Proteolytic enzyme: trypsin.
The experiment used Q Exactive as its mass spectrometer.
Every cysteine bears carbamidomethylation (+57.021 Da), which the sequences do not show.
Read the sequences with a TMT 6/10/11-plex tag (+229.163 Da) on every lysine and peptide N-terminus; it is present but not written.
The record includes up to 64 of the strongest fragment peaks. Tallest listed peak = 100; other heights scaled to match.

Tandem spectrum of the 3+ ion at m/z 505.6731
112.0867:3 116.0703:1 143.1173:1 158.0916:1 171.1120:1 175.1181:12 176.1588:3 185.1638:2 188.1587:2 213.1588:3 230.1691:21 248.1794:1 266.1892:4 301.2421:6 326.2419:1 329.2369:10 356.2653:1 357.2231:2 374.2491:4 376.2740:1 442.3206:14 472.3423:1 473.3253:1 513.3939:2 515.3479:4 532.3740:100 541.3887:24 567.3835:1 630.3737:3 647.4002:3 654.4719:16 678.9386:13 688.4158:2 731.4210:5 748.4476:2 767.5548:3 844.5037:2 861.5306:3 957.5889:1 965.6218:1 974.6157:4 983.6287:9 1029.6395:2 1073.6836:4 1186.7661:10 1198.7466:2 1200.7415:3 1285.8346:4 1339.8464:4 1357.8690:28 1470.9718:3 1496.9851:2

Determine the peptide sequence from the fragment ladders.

Neutral precursor mass: 1513.997 Da, from m/z 505.6731 at charge 3+.

Series: y; read from: C-terminus; start: water plus a proton (19.018):
y1 175.1181: +156.1003 = R
y2 532.3740: +357.2559 = K(+229.16)
y3 647.4002: +115.0262 = D
y4 748.4476: +101.0474 = T
y5 861.5306: +113.0830 = L/I
y6 974.6157: +113.0851 = L/I
y7 1073.6836: +99.0679 = V
y8 1186.7661: +113.0825 = L/I
Final y -> MH+: 328.24 = V with the terminal +229.16

Starting from a proton (1.007), the b series reads from the N-terminus:
b1 329.2369: +328.2296 = V with the terminal +229.16
b2 442.3206: +113.0837 = L/I
b3 541.3887: +99.0681 = V
b4 654.4719: +113.0832 = L/I
b5 767.5548: +113.0829 = L/I
b7 983.6287: +216.0739 = possibly D + T, or E + S (order not shown)
The gap from the last b ion to the whole peptide (MH+, less water) is 513.37, which corresponds to possibly K(+229.16) + R (order not shown)

Peptide match VLVIITDKR; calc. mass 1513.996 Da. The masses do not tell L from I, so that choice is not read from the ladders.

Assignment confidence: near certain, 99%
Annotation:
m/z 175.1181: y1
m/z 532.3740: y2
m/z 647.4002: y3
m/z 748.4476: y4
m/z 861.5306: y5
m/z 974.6157: y6
m/z 1073.6836: y7
m/z 1186.7661: y8
m/z 329.2369: b1
m/z 442.3206: b2
m/z 541.3887: b3
m/z 654.4719: b4
m/z 767.5548: b5
m/z 983.6287: b7
m/z 158.0916: y1-17
m/z 515.3479: y2-17
m/z 630.3737: y3-17
m/z 731.4210: y4-17
m/z 844.5037: y5-17
m/z 957.5889: y6-17
m/z 965.6218: b7-18
m/z 301.2421: a1
m/z 513.3939: a3
m/z 185.1638: int. LV-28
m/z 213.1588: int. LV
m/z 326.2419: int. LVI
m/z 112.0867: imm. R-17
m/z 230.1691: whole tag